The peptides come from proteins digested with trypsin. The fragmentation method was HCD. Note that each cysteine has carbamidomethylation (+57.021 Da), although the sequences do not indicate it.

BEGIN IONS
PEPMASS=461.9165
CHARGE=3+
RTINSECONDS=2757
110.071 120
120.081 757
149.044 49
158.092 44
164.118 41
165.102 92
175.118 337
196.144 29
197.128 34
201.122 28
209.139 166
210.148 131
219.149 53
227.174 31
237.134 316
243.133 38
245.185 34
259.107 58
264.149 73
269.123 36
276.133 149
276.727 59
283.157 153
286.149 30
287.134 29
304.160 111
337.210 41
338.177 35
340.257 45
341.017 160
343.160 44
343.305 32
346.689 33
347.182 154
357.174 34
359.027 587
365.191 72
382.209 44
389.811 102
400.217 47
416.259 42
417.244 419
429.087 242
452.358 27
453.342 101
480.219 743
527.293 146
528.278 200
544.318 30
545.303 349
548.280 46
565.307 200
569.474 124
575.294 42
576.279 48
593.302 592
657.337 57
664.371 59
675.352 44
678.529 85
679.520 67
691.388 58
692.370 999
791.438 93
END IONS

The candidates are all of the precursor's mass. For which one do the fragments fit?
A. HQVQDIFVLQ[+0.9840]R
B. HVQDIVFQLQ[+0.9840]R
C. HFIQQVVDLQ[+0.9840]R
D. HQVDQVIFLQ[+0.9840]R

B

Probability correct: 99%
Peak assignments:
m/z 692.370: b6+
m/z 120.081: imm F
m/z 480.219: b4+
m/z 593.302: b5+
m/z 417.244: y3+
m/z 545.303: y4+
m/z 175.118: y1+
m/z 237.134: b2+
m/z 565.307: y9-H2O++
m/z 528.278: y4-NH3+
m/z 209.139: a2+
m/z 347.182: b3-H2O+
m/z 276.133: FQ internal
m/z 527.293: y4-H2O+
m/z 110.071: imm H
m/z 304.160: y2+
m/z 791.438: y6+
m/z 365.191: b3+
m/z 664.371: a6+
m/z 576.279: b5-NH3+
m/z 400.217: y3-NH3+
m/z 343.160: VQD internal
m/z 158.092: y1-NH3+
m/z 575.294: b5-H2O+
m/z 243.133: LQ[+0.9840] internal
m/z 338.177: b6-NH3++
m/z 357.174: QDI internal
m/z 346.689: b6++
m/z 286.149: y2-H2O+
m/z 287.134: y2-NH3+